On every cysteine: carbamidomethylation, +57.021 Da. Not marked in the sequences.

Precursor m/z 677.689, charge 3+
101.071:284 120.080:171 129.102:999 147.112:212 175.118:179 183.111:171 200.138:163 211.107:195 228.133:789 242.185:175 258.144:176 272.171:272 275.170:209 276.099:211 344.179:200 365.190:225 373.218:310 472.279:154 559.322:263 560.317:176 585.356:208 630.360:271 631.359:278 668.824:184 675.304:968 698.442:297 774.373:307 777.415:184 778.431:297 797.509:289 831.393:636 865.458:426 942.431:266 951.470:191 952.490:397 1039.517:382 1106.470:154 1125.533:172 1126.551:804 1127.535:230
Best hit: IKTELLVQM[Oxidation]QGVGNNDQK [99%]
Chemical formula: C85H147N25O30S
Calculated monoisotopic mass: 2030.0466 Da
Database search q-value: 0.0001
From protein: Vesicle-fusing ATPase (AXG93_1847s1450, A0A176VH70)
Observed mass: 2030.045 Da
Order not shown by the fragments: I1-K2, T3-E4, M9-Q10, G13-D16
Fragment annotation: [(101.071, "Imm-Q"), (129.102, "y1-H2O"), (147.112, "y1"), (242.185, "b2"), (258.144, "y2-NH3"), (275.170, "y2"), (344.179, "internal-TEL"), (472.279, "b4"), (585.356, "b5"), (675.304, "y6"), (698.442, "b6"), (774.373, "y7"), (797.509, "b7"), (831.393, "y8"), (942.431, "y9-NH3"), (1106.470, "y10")]

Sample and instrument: The biological material was derived from Marchantia polymorpha. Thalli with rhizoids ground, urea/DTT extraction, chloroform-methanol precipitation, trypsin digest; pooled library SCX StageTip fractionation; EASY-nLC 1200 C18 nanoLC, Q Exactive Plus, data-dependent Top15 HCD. Conditions of this sample: run type: fraction series; material: thallus with rhizoids; pooled conditions: Tak-1, Tak-2, Mpfer-1, Mpmri-1; extract: strong cation exchange fractionation; fraction: SCX fraction 7. Protease: trypsin. Mass spectrometer Q Exactive Plus, fragmentation HCD.